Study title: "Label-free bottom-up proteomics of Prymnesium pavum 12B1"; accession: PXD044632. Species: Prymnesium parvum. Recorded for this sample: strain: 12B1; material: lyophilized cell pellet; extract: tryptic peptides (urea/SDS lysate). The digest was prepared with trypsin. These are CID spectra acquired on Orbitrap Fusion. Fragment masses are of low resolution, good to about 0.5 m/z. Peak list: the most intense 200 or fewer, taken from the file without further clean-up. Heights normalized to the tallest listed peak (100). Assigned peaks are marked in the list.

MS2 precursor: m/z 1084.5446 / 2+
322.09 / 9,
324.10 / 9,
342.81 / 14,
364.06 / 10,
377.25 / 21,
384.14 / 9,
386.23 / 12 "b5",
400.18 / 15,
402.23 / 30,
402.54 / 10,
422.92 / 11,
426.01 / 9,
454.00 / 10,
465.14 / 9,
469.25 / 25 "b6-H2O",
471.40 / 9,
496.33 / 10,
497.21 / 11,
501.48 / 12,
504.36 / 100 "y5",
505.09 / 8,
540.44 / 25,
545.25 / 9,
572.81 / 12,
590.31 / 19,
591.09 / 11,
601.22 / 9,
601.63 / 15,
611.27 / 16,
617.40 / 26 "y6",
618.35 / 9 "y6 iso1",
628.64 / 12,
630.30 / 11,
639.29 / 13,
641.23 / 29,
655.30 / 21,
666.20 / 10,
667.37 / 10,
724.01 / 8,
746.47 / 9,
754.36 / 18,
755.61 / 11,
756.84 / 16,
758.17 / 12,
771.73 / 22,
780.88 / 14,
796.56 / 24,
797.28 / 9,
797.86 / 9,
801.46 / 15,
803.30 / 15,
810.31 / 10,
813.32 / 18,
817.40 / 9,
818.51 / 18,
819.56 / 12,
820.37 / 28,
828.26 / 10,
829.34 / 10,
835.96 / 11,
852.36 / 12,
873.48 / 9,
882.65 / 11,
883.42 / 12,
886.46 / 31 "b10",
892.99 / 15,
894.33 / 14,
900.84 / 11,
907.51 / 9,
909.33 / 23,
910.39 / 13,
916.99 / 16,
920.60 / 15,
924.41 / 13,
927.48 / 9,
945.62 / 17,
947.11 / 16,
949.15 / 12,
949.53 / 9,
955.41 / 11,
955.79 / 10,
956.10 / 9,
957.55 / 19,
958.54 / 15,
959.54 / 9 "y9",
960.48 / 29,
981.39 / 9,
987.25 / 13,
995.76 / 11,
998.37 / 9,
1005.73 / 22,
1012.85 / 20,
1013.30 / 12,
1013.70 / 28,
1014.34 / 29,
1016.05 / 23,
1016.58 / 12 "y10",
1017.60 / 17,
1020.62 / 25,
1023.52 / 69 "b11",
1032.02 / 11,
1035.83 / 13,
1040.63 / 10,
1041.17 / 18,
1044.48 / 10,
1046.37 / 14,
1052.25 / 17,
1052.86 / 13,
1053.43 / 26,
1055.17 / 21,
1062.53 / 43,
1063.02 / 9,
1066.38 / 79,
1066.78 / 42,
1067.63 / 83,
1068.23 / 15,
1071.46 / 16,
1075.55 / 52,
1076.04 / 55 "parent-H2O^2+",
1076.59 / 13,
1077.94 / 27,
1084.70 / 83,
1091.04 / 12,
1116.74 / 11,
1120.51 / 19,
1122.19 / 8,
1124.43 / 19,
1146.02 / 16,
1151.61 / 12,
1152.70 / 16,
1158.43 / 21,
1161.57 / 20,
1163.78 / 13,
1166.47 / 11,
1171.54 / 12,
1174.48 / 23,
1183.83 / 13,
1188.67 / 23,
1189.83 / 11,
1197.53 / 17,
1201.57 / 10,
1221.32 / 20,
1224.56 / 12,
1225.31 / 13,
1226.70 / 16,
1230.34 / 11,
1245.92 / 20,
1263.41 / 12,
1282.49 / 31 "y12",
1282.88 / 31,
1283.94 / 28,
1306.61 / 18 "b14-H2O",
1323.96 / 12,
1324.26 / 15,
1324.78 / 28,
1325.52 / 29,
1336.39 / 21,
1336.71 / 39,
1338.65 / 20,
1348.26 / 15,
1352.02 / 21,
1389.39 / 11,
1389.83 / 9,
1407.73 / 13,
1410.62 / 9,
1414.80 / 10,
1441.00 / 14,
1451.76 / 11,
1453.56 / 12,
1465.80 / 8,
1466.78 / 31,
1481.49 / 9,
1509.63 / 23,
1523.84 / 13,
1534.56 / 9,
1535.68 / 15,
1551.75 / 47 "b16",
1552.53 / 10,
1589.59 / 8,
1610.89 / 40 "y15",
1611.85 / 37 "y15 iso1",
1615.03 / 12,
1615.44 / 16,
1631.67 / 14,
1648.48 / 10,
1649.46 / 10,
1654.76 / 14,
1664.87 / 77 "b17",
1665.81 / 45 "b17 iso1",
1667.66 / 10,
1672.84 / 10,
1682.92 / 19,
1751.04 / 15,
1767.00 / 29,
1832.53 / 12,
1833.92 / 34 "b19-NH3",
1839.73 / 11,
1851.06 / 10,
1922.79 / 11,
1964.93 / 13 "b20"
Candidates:
#1 SGIAGTATNLHEGDQVLSVNGK (prob. 99%)
Modifications: none
Molecular formula: C90H150N28O34
Mass error: -5.7 ppm
Explained intensity: 19%
Source protein: PDZ domain-containing protein (AB1Y20_004068, A0AB34J9H9)
Protein's organism: Prymnesium parvum
Stretches of unproven order: S1-G5, T6-A7, T8-L10, D14-V16, S18-N20, G21-K22